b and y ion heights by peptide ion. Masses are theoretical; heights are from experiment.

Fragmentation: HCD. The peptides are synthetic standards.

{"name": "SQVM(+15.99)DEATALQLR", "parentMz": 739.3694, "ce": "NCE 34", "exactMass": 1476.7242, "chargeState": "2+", "mz": [175.119, 216.098, 1016.537, 315.166, 288.203, 600.383, 772.468, 901.510, 701.430, 1262.641, 1163.573, 416.262, 462.202, 529.346], "intensity": [100, 62, 60, 60, 35, 30, 27, 15, 12, 11, 10, 10, 10, 9], "label": ["y1", "b2", "y9", "b3", "y2", "y5", "y7", "y8", "y6", "y11", "y10", "y3", "b4", "y4"]}

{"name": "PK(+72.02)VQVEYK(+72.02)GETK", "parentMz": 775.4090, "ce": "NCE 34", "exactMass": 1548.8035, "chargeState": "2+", "mz": [298.176, 1252.642, 397.245, 1153.573, 434.225, 1025.515, 926.447, 634.341, 797.404, 248.160, 525.303, 1452.758, 624.372, 147.113, 753.414, 916.477, 1116.594, 377.203, 377.211, 1302.658], "intensity": [100, 70, 41, 40, 34, 32, 30, 27, 26, 22, 18, 13, 10, 9, 9, 5, 2, 2, 2, 2], "label": ["b2", "y10", "b3", "y9", "y4", "y8", "y7", "y5", "y6", "y2", "b4", "y11", "b5", "y1", "b6", "b7", "b8", "y3", "b6++", "b10"]}

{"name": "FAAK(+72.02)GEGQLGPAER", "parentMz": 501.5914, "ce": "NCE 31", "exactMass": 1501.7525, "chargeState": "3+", "mz": [529.273, 472.251, 175.119, 236.629, 642.357, 861.410, 219.113, 676.330, 375.199, 490.266, 290.150, 304.162, 367.179, 265.140, 547.287, 733.352, 1013.501, 1031.516, 827.437, 188.103, 770.416, 974.494, 338.669, 600.306], "intensity": [100, 66, 58, 30, 27, 25, 17, 14, 12, 9, 9, 9, 7, 5, 4, 4, 2, 2, 2, 1, 1, 1, 1, 1], "label": ["y5", "y4", "y1", "y4++", "y6", "b8", "b2", "b6", "y3", "b4", "b3", "y2", "b7++", "y5++", "b5", "b7", "y10", "b10", "y8", "y3++", "y7", "b9", "b6++", "b12++"]}

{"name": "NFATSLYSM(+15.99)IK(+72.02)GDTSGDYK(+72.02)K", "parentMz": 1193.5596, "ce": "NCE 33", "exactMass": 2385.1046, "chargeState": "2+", "mz": [1042.469, 262.119, 333.156, 1242.585, 870.420, 347.229, 769.373, 985.447, 682.341, 510.292, 147.113, 625.319], "intensity": [100, 94, 69, 66, 45, 38, 34, 29, 29, 25, 18, 16], "label": ["y9", "b2", "b3", "y10", "y7", "y2", "y6", "y8", "y5", "y3", "y1", "y4"]}